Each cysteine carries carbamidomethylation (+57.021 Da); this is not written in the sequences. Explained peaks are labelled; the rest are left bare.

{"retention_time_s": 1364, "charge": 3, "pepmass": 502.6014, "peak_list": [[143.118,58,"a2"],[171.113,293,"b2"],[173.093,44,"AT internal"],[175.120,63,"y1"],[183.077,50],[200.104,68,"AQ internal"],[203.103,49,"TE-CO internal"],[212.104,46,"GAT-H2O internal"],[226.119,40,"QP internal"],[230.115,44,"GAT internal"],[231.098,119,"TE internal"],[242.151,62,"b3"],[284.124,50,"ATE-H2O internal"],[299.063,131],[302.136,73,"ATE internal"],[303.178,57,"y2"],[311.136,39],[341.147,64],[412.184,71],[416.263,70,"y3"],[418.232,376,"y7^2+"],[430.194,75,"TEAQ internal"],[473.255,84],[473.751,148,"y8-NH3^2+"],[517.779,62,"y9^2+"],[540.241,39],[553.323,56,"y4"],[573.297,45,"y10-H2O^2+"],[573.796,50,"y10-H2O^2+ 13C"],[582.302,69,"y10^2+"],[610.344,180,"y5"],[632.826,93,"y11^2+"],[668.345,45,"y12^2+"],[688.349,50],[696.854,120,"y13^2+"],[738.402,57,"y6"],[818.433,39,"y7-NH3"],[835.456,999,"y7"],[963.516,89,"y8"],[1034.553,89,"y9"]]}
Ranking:
1) LGATEAQPQGHLQR, 99%
Modifications: none
Calculated monoisotopic mass: 1504.7746 Da
Mass error: +5.1 ppm
Matched intensity: 88%
Backbone bonds with an ion: 13 of 13
Protein's organism: Homo sapiens
Precursor neutral mass: 1504.782 Da

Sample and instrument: The origin of the sample is Homo sapiens. The fragmentation method was HCD.